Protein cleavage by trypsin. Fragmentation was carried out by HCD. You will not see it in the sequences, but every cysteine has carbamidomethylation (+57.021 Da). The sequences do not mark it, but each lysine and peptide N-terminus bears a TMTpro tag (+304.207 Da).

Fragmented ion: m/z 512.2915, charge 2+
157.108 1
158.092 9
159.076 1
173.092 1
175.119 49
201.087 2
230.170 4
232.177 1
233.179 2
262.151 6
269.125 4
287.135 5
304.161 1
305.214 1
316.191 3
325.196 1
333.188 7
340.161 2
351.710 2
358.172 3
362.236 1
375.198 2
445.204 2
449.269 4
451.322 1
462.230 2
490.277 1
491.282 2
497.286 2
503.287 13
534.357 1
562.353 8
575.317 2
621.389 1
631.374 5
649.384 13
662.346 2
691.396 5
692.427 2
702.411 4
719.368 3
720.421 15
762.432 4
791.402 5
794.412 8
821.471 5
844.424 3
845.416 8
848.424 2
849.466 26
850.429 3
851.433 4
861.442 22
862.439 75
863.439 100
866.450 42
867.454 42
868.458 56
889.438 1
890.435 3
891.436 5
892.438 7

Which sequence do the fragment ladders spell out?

Precursor (2+) at m/z 512.2915: neutral mass 1022.568 Da.

From the C-terminus, the y series, with water plus one proton (19.018) as its origin:
y1 175.119: +156.101 = R
y2 304.161: +129.042 = E
y3 375.198: +71.037 = A
y4 462.230: +87.032 = S
y5 575.317: +113.087 = L/I
y6 662.346: +87.029 = S
Last y ion to whole peptide (MH+): 361.23 = G with the terminal +304.21

b series, N-terminal residue first, counted from a proton (1.007):
b1 362.236: +361.229 = G with the terminal +304.21
b2 449.269: +87.033 = S
b3 562.353: +113.084 = L/I
b4 649.384: +87.031 = S
b5 720.421: +71.037 = A
b6 849.466: +129.045 = E
From: last b ion; to: whole peptide (MH+ - H2O); difference: 156.10 = R

GSLSAER matches; calculated mass 1022.568 Da. The masses do not tell L from I, so that choice is not read from the ladders.

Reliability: confident
Ions assigned: 175.119 (y1), 304.161 (y2), 375.198 (y3), 462.230 (y4), 575.317 (y5), 662.346 (y6), 362.236 (b1), 449.269 (b2), 562.353 (b3), 649.384 (b4), 720.421 (b5), 849.466 (b6), 157.108 (y1-H2O), 158.092 (y1-NH3), 287.135 (y2-NH3), 358.172 (y3-NH3), 445.204 (y4-NH3), 631.374 (b4-H2O), 702.411 (b5-H2O), 534.357 (a3), 621.389 (a4), 692.427 (a5), 821.471 (a6), 503.287 (prec-H2O^2), 305.214 (intact tag)